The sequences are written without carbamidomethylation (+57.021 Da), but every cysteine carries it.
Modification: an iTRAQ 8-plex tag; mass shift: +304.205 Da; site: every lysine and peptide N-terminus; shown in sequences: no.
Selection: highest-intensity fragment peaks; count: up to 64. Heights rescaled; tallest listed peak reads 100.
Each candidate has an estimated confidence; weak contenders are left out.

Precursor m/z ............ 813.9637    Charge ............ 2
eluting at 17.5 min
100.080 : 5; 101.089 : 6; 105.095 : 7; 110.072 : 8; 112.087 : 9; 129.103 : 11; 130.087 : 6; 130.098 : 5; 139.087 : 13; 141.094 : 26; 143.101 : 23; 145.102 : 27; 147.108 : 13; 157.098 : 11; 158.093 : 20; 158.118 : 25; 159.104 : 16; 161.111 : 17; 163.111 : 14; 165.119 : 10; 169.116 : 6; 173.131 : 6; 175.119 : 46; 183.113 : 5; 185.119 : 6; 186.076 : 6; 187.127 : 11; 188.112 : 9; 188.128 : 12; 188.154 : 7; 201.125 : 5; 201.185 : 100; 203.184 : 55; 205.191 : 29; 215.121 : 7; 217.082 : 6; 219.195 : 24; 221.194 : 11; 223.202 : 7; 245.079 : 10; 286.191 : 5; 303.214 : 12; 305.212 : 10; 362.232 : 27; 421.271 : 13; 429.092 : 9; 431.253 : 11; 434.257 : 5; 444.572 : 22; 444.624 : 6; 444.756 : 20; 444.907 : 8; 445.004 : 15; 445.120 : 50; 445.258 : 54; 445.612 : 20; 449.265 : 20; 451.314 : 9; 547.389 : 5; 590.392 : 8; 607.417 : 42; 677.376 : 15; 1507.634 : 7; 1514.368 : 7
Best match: GSIDEVDKR [firm, 99%]
PTMs: only the fixed ones
Monoisotopic mass: 1625.9198 Da
Error: -4.3 ppm
Matched intensity: 21%
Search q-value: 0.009
Protein: 26S proteasome non-ATPase regulatory subunit 13 (Psmd13, B0BN93)
Position in protein: 322-330
Order taken from the database: I3-D4, E5-D7
Peaks accounted for: 112.087 [immonium R-NH3], 158.093 [y1-NH3], 175.119 [y1], 305.212 [intact tag], 362.232 [b1], 421.271 [a2], 431.253 [b2-H2O], 449.265 [b2], 590.392 [y2-NH3], 607.417 [y2], 677.376 [b4]

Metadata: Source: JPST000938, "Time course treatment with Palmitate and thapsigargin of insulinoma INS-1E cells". Sampled organism(s): Rattus rattus. Peptides were generated by digestion with trypsin. MS/MS on LTQ Orbitrap Velos, fragmentation by HCD.